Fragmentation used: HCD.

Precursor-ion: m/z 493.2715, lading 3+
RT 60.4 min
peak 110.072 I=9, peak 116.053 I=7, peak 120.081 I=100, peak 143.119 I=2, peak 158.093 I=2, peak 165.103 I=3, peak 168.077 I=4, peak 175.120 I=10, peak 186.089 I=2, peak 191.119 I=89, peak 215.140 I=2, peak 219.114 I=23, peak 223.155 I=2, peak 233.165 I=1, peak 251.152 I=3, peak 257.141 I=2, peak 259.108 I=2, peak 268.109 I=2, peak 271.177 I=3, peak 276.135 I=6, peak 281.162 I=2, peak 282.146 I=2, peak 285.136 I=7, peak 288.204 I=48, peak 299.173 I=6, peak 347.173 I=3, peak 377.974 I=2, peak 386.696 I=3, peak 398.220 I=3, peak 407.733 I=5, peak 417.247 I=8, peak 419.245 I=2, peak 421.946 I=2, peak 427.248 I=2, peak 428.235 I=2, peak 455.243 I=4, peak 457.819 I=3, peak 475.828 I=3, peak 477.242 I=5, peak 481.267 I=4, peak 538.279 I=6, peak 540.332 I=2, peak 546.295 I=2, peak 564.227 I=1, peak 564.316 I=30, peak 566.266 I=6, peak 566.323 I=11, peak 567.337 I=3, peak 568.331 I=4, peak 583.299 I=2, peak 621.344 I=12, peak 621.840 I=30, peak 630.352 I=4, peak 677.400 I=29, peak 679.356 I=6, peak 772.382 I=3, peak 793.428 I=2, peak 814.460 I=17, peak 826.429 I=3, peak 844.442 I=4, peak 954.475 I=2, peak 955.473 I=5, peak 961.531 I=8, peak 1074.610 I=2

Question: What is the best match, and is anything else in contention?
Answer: AFQGLFHLFELR
Estimated confidence: 99%

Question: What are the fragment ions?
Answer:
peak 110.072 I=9 imm. H, peak 116.053 I=7 ?, peak 120.081 I=100 imm. F, peak 143.119 I=2 ?, peak 158.093 I=2 y1-NH3, peak 165.103 I=3 ?, peak 168.077 I=4 ?, peak 175.120 I=10 y1, peak 186.089 I=2 int. QG, peak 191.119 I=89 a2, peak 215.140 I=2 ?, peak 219.114 I=23 b2, peak 223.155 I=2 int. HL-CO, peak 233.165 I=1 ?, peak 251.152 I=3 int. HL, peak 257.141 I=2 int. FH-CO, peak 259.108 I=2 ?, peak 268.109 I=2 ?, peak 271.177 I=3 y2-NH3, peak 276.135 I=6 int. FQ, peak 281.162 I=2 ?, peak 282.146 I=2 ?, peak 285.136 I=7 int. FH, peak 288.204 I=48 y2, peak 299.173 I=6 int. QGL, peak 347.173 I=3 b3, peak 377.974 I=2 ?, peak 386.696 I=3 ?, peak 398.220 I=3 int. LFH, peak 407.733 I=5 y6++, peak 417.247 I=8 y3, peak 419.245 I=2 ?, peak 421.946 I=2 ?, peak 427.248 I=2 ?, peak 428.235 I=2 ?, peak 455.243 I=4 int. GLFH, peak 457.819 I=3 ?, peak 475.828 I=3 ?, peak 477.242 I=5 ?, peak 481.267 I=4 y7++, peak 538.279 I=6 ?, peak 540.332 I=2 ?, peak 546.295 I=2 ?, peak 564.227 I=1 ?, peak 564.316 I=30 y4, peak 566.266 I=6 ?, peak 566.323 I=11 y9++, peak 567.337 I=3 ?, peak 568.331 I=4 ?, peak 583.299 I=2 ?, peak 621.344 I=12 y10-H2O++, peak 621.840 I=30 y10-NH3++, peak 630.352 I=4 y10++, peak 677.400 I=29 y5, peak 679.356 I=6 ?, peak 772.382 I=3 ?, peak 793.428 I=2 ?, peak 814.460 I=17 y6, peak 826.429 I=3 ?, peak 844.442 I=4 ?, peak 954.475 I=2 ?, peak 955.473 I=5 ?, peak 961.531 I=8 y7, peak 1074.610 I=2 y8